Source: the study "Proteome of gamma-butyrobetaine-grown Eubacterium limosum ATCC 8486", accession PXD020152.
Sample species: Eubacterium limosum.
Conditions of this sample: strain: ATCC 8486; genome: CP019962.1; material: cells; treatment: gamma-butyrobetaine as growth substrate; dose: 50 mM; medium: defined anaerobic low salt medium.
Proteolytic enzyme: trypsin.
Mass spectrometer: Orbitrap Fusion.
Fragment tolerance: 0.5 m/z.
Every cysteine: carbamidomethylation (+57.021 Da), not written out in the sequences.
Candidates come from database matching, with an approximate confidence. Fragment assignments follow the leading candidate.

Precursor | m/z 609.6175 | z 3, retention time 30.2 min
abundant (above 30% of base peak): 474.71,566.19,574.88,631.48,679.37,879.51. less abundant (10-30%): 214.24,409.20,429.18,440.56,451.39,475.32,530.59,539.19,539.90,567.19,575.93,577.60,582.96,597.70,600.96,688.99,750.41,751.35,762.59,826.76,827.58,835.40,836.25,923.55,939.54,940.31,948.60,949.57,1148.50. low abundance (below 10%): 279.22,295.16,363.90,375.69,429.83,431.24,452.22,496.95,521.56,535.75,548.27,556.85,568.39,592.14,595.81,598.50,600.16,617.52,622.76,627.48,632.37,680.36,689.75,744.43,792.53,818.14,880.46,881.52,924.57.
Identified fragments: 451.39 is y3 +FER; 566.19 is y4 +D; 679.37 is y5 +I; 750.41 is y6 +A; 375.69 is y6^2+; 879.51 is y7 +E; 440.56 is y7^2+; 496.95 is y8^2+ +I; 627.48 is y10^2+ +TC; 744.43 is y12^2+ +FS; 835.40 is b7; 948.60 is b8 +I; 474.71 is b8^2+; 539.19 is b9^2+ +E; 1148.50 is b10 +A; 574.88 is b10^2+; 631.48 is b11^2+ +I; 688.99 is b12^2+ +D; 762.59 is b13^2+ +F; 826.76 is b14^2+ +E; 548.27 is y4-H2O; 431.24 is y7-H2O^2+; 409.20 is b7-H2O^2+; 818.14 is b14-H2O^2+; 452.22 is y3 M+1; 567.19 is y4 M+1; 680.36 is y5 M+1; 751.35 is y6 M+1; 836.25 is b7 M+1; 880.46 is y7 M+1
Leading candidate: HTTFSTCIEAIDFER (50%); HTTFSTCLEAIDFER (50%)
These differ only by I and L, which have the same mass.